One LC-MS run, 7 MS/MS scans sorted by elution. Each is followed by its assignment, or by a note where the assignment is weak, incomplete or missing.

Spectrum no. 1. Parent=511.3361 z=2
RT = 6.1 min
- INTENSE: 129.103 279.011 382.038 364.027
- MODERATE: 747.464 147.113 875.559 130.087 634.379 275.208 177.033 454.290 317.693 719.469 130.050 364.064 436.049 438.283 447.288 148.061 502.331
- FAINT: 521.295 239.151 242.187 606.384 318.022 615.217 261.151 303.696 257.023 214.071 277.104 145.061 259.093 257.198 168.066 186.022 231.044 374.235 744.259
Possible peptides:
#1 VRHQLLKK (confidence 65%)
Measured neutral mass: 1020.658 Da
Labelled peaks:
129.103 y1-H2O
130.087 y1-NH3
147.113 y1
239.151 b2-NH3
257.198 y2-H2O
261.151 b4²⁺
275.208 y2
317.693 b5²⁺
374.235 b6²⁺
438.283 b7²⁺
502.331 precursor-H2O²⁺
521.295 b4
606.384 a5
634.379 b5
719.469 a6
747.464 b6
875.559 b7

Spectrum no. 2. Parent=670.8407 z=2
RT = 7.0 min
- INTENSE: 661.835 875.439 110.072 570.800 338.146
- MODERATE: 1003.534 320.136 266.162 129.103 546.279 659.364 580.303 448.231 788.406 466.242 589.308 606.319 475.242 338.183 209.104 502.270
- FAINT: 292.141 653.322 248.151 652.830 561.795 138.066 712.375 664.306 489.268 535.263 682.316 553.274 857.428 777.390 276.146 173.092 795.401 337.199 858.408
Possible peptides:
#1 EAHKSEIAHRY (confidence 90%)
Mods: none
Calculated mass: 1339.6633 Da
Measured neutral mass: 1339.667 Da
Labelled peaks:
110.072 immonium H
173.092 a2
209.104 internal-AH
266.162 internal-HK
320.136 b3-H2O
337.199 internal-AHK
338.146 b3
338.183 y2
448.231 b4-H2O
466.242 b4
475.242 y3
502.270 y8²⁺
535.263 b5-H2O
546.279 y4
553.274 b5
561.795 y9-H2O²⁺
570.800 y9²⁺
580.303 b10²⁺
606.319 y10²⁺
659.364 y5
661.835 precursor-H2O²⁺
664.306 b6-H2O
682.316 b6
777.390 b7-H2O
788.406 y6
795.401 b7
857.428 y7-H2O
858.408 y7-NH3
875.439 y7
1003.534 y8

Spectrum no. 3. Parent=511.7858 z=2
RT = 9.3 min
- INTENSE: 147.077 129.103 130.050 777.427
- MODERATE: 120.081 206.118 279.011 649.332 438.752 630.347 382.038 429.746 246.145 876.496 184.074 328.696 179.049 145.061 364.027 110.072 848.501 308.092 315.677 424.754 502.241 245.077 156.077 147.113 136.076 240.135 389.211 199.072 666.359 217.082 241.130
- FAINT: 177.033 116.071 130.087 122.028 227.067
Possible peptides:
#1 TRVYEKVQ (confidence 65%)
Measured neutral mass: 1021.557 Da
Labelled peaks:
130.050 y1-NH3
136.076 immonium Y
147.077 y1
241.130 b2-NH3
246.145 y2
429.746 b7-H2O²⁺
438.752 b7²⁺
649.332 b5
777.427 b6
848.501 a7
876.496 b7

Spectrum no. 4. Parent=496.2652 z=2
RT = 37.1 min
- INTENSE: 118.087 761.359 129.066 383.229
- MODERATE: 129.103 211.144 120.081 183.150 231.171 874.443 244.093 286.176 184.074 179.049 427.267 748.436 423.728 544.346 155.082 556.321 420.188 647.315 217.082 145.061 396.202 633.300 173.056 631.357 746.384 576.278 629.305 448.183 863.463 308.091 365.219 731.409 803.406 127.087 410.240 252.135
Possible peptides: no reliable match
Measured neutral mass: 990.516 Da

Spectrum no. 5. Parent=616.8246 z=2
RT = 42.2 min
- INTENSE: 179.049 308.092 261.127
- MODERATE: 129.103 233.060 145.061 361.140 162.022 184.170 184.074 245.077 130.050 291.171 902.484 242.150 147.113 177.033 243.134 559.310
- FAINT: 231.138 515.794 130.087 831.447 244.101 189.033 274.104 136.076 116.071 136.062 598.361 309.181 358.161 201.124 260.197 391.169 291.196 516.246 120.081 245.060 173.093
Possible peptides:
#1 DSKADDLDLLK (confidence 90%)
Mods: none
Calculated mass: 1231.6296 Da
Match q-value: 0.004
Measured neutral mass: 1231.635 Da
Labelled peaks:
129.103 y1-H2O
130.087 y1-NH3
147.113 y1
260.197 y2
515.794 y9²⁺
559.310 y10²⁺
831.447 y7
902.484 y8

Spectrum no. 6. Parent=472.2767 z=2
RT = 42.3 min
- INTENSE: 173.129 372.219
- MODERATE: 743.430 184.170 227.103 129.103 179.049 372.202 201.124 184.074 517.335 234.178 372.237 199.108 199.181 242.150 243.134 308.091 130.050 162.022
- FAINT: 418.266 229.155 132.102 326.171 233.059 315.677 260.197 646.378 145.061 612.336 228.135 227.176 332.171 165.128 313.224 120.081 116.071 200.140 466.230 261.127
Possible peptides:
#1 SLPEVGTKL (confidence 98%)
Mods: none
Calculated mass: 942.5386 Da
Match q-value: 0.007
Measured neutral mass: 942.539 Da
Labelled peaks:
132.102 y1
173.129 a2
199.108 internal-PE-CO
201.124 b2
227.103 internal-PE
260.197 y2
326.171 internal-PEV
372.219 y7²⁺
418.266 y4
517.335 y5
612.336 internal-PEVGTK
646.378 y6
743.430 y7

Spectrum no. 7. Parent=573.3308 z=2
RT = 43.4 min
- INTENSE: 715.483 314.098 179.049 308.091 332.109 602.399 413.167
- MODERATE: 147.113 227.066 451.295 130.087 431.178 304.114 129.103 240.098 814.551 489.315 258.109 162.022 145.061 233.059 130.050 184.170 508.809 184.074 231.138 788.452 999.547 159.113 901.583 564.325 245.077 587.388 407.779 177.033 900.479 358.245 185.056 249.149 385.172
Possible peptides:
#1 EDSVKVVKNK (confidence 90%)
Mods: none
Calculated mass: 1144.6452 Da
Measured neutral mass: 1144.647 Da
Labelled peaks:
129.103 y1-H2O
130.087 y1-NH3
147.113 y1
227.066 b2-H2O
245.077 b2
304.114 a3
314.098 b3-H2O
332.109 b3
358.245 y6²⁺
407.779 y7²⁺
413.167 b4-H2O
431.178 b4
451.295 y8²⁺
508.809 y9²⁺
564.325 precursor-H2O²⁺
587.388 y5
715.483 y6
814.551 y7
901.583 y8
999.547 b9

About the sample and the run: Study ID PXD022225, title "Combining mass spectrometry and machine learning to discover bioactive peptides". organism=Mus musculus. There was no protease digestion in this experiment. Dissociation method: HCD.